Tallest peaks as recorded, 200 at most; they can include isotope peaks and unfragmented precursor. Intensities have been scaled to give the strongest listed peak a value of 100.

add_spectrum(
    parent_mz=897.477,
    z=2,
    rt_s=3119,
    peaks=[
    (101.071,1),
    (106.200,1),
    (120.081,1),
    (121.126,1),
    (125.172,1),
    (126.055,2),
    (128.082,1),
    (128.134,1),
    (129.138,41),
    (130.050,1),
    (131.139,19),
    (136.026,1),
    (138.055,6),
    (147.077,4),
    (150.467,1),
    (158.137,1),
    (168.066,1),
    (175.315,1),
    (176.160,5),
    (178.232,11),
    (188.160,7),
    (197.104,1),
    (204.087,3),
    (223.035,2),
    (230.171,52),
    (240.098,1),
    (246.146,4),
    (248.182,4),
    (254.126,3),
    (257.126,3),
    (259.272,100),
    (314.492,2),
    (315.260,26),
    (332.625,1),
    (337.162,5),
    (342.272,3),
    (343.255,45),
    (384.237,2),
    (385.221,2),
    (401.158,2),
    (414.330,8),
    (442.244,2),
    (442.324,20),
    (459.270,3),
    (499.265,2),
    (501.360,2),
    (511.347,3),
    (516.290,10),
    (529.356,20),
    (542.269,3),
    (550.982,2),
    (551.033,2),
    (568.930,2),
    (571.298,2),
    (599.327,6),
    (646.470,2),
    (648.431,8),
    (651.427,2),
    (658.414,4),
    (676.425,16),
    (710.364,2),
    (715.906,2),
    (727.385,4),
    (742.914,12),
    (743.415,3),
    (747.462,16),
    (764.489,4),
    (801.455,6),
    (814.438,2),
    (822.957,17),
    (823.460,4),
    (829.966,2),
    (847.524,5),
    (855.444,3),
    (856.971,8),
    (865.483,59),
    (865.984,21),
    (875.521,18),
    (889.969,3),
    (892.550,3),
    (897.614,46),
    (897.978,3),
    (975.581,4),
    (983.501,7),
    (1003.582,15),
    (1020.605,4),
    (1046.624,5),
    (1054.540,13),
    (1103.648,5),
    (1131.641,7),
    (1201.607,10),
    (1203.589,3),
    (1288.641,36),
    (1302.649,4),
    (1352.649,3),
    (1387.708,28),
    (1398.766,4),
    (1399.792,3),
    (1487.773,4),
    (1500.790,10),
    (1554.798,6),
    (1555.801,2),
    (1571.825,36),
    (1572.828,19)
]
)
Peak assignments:
147.08,y1 +Q
246.15,y2 +V
459.27,y4 +GR
516.29,y5 +G
1352.65,y12
343.26,b1 +(+229.16)-L
442.32,b2 +V
529.36,b3 +S
676.43,b4 +F
747.46,b5 +A
875.52,b6 +Q
1003.58,b7 +Q
1131.64,b8 +Q
384.24,y3-H2O
385.22,y3-NH3
442.24,y4-NH3
499.27,y5-NH3
599.33,y6-CH4SO
727.39,y7-CH4SO
855.44,y8-CH4SO
983.50,y9-CH4SO
1054.54,y10-CH4SO
1201.61,y11-CH4SO
1288.64,y12-CH4SO
1387.71,y13-CH4SO
511.35,b3-H2O
658.41,b4-H2O
315.26,a1
414.33,a2
501.36,a3
648.43,a4
847.52,a6
975.58,a7
1103.65,a8
865.48,precursor-CH4SO++
101.07,immonium Q
120.08,immonium F
230.17,cleaved tag
128.13,tag reporter
129.14,tag reporter
131.14,tag reporter
865.98,precursor-CH4SO++ isotope
Best hit: (+229.16)-LVSFAQQQM(+15.99)GGRVQ
Certainty: very strong
Calculated monoisotopic mass: 1792.9457 Da
Explained intensity: 58%
Cleavages seen: 12 of 13
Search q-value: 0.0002
Species: Bacillus subtilis
Order not shown by the fragments: G11-R12

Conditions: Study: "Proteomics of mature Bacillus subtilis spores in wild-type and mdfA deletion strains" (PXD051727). The sample was prepared from Bacillus subtilis PY79. The sample: strain: PY79; material: mature spores; extract: high pH reversed-phase peptide fraction; fraction: 7. For digestion, trypsin was used. The mass spectrometer used for acquisition was Orbitrap Fusion.